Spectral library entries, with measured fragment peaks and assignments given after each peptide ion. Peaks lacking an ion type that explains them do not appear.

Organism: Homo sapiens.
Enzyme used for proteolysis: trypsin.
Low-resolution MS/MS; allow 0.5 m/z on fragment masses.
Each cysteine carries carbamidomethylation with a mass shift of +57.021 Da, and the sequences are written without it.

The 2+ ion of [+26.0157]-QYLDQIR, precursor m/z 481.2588
158.0 31 y(1)-NH3+
175.1 143 y(1)+
288.3 228 y(2)+
290.1 277 a(2)+
301.2 236 b(2)-NH3+
318.1 276 b(2)+
403.2 102 a(3)+
414.2 309 b(3)-NH3+
416.3 188 y(3)+
472.5 633 precursor-H2O++
514.4 284 y(4)-NH3+
515.4 70 y(4)-NH3+ iso1
529.4 68 b(4)-NH3+
531.3 999 y(4)+
532.4 208 y(4)+ iso1
546.3 62 b(4)+
644.5 852 y(5)+
645.5 259 y(5)+ iso1
674.2 94 b(5)+
770.6 45 b(6)-NH3+
771.5 26 b(6)-NH3+ iso1
787.5 37 b(6)+
807.5 28 y(6)+
Confidence: 85%